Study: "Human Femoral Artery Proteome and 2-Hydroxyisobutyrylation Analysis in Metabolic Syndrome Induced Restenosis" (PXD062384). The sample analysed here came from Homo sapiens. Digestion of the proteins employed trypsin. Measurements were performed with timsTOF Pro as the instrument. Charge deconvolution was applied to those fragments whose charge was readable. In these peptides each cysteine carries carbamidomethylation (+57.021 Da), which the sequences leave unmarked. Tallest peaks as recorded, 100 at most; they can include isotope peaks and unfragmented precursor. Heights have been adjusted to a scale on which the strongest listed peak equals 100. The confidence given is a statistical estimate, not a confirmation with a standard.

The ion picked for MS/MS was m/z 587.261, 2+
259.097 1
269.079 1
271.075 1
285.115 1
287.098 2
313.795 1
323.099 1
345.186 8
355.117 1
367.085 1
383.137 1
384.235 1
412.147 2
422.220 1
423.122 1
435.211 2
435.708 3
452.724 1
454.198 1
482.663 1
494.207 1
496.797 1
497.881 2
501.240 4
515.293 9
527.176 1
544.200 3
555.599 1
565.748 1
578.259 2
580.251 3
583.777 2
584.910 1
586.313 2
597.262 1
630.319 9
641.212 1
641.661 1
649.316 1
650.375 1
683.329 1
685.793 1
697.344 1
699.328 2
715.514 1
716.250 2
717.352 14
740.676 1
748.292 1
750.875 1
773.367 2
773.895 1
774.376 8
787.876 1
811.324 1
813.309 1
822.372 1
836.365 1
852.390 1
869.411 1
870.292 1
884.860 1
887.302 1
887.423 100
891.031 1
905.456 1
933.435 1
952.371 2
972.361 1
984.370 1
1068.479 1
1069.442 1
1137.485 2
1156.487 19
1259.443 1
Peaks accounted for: no ion series assigned
Best match: none found
Precursor neutral mass: 1172.507 Da